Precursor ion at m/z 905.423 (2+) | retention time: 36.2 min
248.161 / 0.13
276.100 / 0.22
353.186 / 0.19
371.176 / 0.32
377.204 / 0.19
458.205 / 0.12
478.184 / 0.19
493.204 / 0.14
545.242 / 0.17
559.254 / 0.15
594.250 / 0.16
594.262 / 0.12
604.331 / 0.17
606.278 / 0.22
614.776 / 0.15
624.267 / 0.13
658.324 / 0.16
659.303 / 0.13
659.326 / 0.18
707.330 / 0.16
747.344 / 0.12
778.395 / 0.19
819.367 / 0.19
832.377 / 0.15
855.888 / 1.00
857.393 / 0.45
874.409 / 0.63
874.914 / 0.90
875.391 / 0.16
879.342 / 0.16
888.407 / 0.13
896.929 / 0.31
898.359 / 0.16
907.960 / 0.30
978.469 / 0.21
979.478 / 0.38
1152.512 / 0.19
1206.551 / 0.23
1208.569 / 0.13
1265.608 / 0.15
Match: VPC(+71.04)SSLC(+71.04)AESSGAVETK (99%)
Modified residues: propionamide on C3 and propionamide on C7
Chemical formula: C73H124N20O29S2
Cleavages seen: 10 of 16
Protein's organism: Homo sapiens
Residues whose order the peaks leave open: P2-C3, A8-E9, G12-V14, T16-K17
Fragment ions: 248.161 y2 | 371.176 b3 | 377.204 y3 | 458.205 b4 | 545.242 b5 | 559.254 int. PC(+71.04)SSL | 604.331 y6 | 658.324 b6 | 778.395 y8 | 832.377 b7 | 855.888 y16^2 | 978.469 y10 | 1152.512 y11 | 1265.608 y12

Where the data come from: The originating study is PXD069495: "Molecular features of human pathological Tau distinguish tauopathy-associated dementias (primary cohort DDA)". The material is from Homo sapiens. Sample conditions: material: cerebral cortex; clinical group: chronic traumatic encephalopathy; extract: sarkosyl-insoluble fraction. Digestion enzyme: trypsin. Acquisition was done on timsTOF Pro.